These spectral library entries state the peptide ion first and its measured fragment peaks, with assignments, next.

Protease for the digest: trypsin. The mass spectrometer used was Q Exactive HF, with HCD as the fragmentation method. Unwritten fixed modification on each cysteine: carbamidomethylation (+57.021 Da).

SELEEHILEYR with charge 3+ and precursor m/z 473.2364
102.055 49 imm(E)
110.072 185 imm(H)
126.055 328
127.985 23
144.066 82
154.050 272
158.093 30 y1-17
171.076 318
172.061 36
175.119 96 y1
185.774 22
189.087 999 a2
197.128 54
215.139 204 int. EL-28
217.082 557 b2
221.102 25
234.091 22
235.968 21
243.133 179 int. EL
249.098 83 int. EH-18
251.150 45 int. HI
267.108 112 int. EH
282.789 23
302.102 148
338.181 491 y2
362.185 28
378.140 85 int. EEH-18
380.190 39 int. EHI
396.151 90 int. EEH
415.728 300 y6^2
467.226 213 y3
471.245 122 y7-18^2
480.251 93 y7^2
481.239 104
491.223 33
509.236 186 int. LEEH
524.769 22
535.768 176 y8-18^2
544.771 153 y8^2
580.309 670 y4
594.324 32
601.314 500 y9^2
604.299 29
622.313 103
638.281 27
656.830 47 y10-18^2
665.828 34 y10^2
693.394 496 y5
725.322 23
733.358 28
735.404 32
735.863 23
830.447 205 y6
959.491 140 y7
1088.546 28 y8
1106.215 23
Assignment confidence: 99%

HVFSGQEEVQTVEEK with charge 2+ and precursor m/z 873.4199
110.071 167 imm(H)
129.102 322 y1-18
138.056 42
144.859 44
147.113 54 y1
175.120 79
180.102 266
186.124 205
208.741 508
209.140 425 a2
214.119 104
237.135 702 b2
242.186 501
244.099 60
247.123 48
261.127 633
285.155 57
302.099 242
366.191 95 b3-18
374.211 294
384.208 49 b3
389.220 57
405.199 55 y3
605.318 58 y5
840.477 198
840.991 94
902.482 64
972.511 68
1013.483 52 b9
1073.589 54
1226.663 46
1241.655 492
1242.663 999
1275.622 49 y11
1362.621 79 y12
1509.714 406 y13
1678.631 50
1684.871 54
1714.514 51
Assignment confidence: 99%

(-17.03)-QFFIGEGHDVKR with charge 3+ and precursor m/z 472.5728
103.055 24
103.550 19
109.164 20
110.071 29 imm(H)
120.072 36
120.081 881 imm(F)
141.064 21
147.113 22
159.076 98 int. GE-28
171.114 24 int. IG
175.119 252 y1
185.165 40
187.071 91 int. GE
187.987 21
199.179 33
201.124 34
209.581 182
215.139 23
227.176 38
231.112 173 a2
233.165 214
271.175 47
288.204 154
300.155 46 int. IGE
302.081 98
303.213 37 y2
327.688 130 y5^2
356.197 224 y6^2
378.181 31 a3
402.284 51 y3
406.176 95 b3
409.717 28
420.719 38 y7^2
428.263 34
440.225 88 y8-18^2
449.231 999 y8^2
450.227 26
505.771 269 y9^2
517.307 140 y4
532.275 113
575.328 31
579.305 41 y10^2
602.844 30
645.355 269
711.390 120 y6
897.450 49 y8
Assignment confidence: 99%